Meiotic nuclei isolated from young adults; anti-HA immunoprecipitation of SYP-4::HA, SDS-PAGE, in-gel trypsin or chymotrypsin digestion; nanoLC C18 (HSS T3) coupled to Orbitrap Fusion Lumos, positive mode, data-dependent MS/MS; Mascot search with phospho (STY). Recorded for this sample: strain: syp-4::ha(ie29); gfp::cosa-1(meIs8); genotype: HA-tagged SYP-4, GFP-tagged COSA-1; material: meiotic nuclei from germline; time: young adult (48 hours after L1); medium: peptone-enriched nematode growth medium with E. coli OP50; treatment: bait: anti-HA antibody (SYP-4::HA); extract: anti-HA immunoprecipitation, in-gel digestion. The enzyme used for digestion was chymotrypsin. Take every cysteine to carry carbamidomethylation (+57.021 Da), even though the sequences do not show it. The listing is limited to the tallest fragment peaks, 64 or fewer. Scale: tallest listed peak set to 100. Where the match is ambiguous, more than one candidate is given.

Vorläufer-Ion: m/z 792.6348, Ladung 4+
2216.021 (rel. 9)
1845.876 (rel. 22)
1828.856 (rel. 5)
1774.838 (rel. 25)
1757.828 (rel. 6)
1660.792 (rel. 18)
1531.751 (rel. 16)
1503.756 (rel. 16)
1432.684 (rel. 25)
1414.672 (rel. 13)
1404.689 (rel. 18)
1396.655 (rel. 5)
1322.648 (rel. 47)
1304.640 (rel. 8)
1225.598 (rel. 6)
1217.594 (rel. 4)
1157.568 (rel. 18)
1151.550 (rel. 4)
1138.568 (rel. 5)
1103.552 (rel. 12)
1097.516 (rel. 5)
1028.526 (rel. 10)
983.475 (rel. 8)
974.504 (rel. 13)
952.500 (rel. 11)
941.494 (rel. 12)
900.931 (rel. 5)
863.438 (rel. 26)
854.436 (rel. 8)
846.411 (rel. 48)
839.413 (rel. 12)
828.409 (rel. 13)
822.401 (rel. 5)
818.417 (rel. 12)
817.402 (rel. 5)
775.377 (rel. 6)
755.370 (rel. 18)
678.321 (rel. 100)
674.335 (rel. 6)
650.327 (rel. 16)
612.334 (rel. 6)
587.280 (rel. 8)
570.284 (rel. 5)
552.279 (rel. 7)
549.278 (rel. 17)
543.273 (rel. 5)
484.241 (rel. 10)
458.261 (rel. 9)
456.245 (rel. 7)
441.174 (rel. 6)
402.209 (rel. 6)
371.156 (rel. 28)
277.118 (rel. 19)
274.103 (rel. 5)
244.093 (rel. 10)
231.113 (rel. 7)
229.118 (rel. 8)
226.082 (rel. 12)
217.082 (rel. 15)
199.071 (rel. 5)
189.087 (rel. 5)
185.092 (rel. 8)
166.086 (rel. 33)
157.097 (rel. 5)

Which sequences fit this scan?
RGTSFEPAKEGGSGAVENAPSADIKTDLSEF
Assignment confidence: 99%
Not ruled out: none close

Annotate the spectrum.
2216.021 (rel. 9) b23
1845.876 (rel. 22) b19
1828.856 (rel. 5) b19-NH3
1774.838 (rel. 25) b18
1757.828 (rel. 6) none
1660.792 (rel. 18) b17
1531.751 (rel. 16) b16
1503.756 (rel. 16) a16
1432.684 (rel. 25) b15
1414.672 (rel. 13) b15-H2O
1404.689 (rel. 18) a15
1396.655 (rel. 5) none
1322.648 (rel. 47) y12
1304.640 (rel. 8) none
1225.598 (rel. 6) y11
1217.594 (rel. 4) b12
1157.568 (rel. 18) none
1151.550 (rel. 4) none
1138.568 (rel. 5) y10
1103.552 (rel. 12) b10
1097.516 (rel. 5) y22^2
1028.526 (rel. 10) none
983.475 (rel. 8) none
974.504 (rel. 13) b9
952.500 (rel. 11) y8
941.494 (rel. 12) none
900.931 (rel. 5) none
863.438 (rel. 26) none
854.436 (rel. 8) none
846.411 (rel. 48) b8
839.413 (rel. 12) y7
828.409 (rel. 13) none
822.401 (rel. 5) none
818.417 (rel. 12) a8
817.402 (rel. 5) none
775.377 (rel. 6) b7
755.370 (rel. 18) none
678.321 (rel. 100) b6
674.335 (rel. 6) none
650.327 (rel. 16) a6
612.334 (rel. 6) int. PSADIK
587.280 (rel. 8) none
570.284 (rel. 5) none
552.279 (rel. 7) b10^2
549.278 (rel. 17) b5
543.273 (rel. 5) b10-H2O^2
484.241 (rel. 10) int. PSADI
458.261 (rel. 9) int. DIKT
456.245 (rel. 7) none
441.174 (rel. 6) none
402.209 (rel. 6) b4
371.156 (rel. 28) int. PSAD
277.118 (rel. 19) y2-H2O
274.103 (rel. 5) int. SAD
244.093 (rel. 10) int. EN
231.113 (rel. 7) none
229.118 (rel. 8) int. VE
226.082 (rel. 12) int. EN-H2O
217.082 (rel. 15) int. TD
199.071 (rel. 5) int. TD-H2O
189.087 (rel. 5) int. TS
185.092 (rel. 8) int. PS
166.086 (rel. 33) y1
157.097 (rel. 5) int. PS-CO

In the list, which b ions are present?
b4, b5, b6, b7, b8, b9, b10, b12, b15, b16, b17, b18, b19 and b23.

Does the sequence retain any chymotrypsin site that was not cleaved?
It contains 2, located after F5 and L28.